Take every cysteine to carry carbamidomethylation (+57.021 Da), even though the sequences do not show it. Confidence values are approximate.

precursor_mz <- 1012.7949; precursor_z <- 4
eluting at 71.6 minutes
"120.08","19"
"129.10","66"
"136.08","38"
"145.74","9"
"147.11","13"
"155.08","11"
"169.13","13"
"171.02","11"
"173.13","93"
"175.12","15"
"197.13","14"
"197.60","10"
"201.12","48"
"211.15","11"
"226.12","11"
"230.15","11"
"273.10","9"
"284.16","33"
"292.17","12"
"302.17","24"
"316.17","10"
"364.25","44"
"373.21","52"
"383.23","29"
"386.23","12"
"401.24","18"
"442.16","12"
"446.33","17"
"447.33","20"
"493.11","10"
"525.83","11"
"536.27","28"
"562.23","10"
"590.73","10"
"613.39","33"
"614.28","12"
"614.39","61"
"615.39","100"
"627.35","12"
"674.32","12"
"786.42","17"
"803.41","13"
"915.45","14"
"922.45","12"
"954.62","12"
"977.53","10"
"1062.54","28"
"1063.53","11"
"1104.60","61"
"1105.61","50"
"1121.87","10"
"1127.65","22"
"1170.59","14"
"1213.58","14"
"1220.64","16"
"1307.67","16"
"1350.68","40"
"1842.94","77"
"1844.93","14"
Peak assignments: {"173.13": "a(2)", "1842.94": "y(16)", "129.10": "y(1)-H2O", "373.21": "y(3)", "201.12": "b(2)", "136.08": "immonium Y", "284.16": "b(3)-H2O", "383.23": "b(4)-H2O", "536.27": "y(4)", "1062.54": "y(8)", "302.17": "b(3)", "120.08": "immonium F", "401.24": "b(4)", "786.42": "y(6)", "915.45": "y(7)", "147.11": "y(1)", "525.83": "b(10)++"}
Call: SITVLTKPLPVTSVSIYDYKPSPETGVLFEIHYPEK, strong
Elemental formula: C190H295N41O56
Calculated mass: 4047.1496 Da
Precursor mass error: +0.2 ppm
Matched intensity: 42%
Bond coverage: 11 of 35
Order not fixed by the main ion series: S1-I2, L5-P10, V11-K20, P21-L28, I31-H32, P34-E35

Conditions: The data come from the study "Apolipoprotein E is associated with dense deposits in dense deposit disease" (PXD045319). The sample material stems from Homo sapiens. Experimental condition: material: laser-microdissected glomeruli (FFPE kidney biopsy). The proteins were cleaved with trypsin.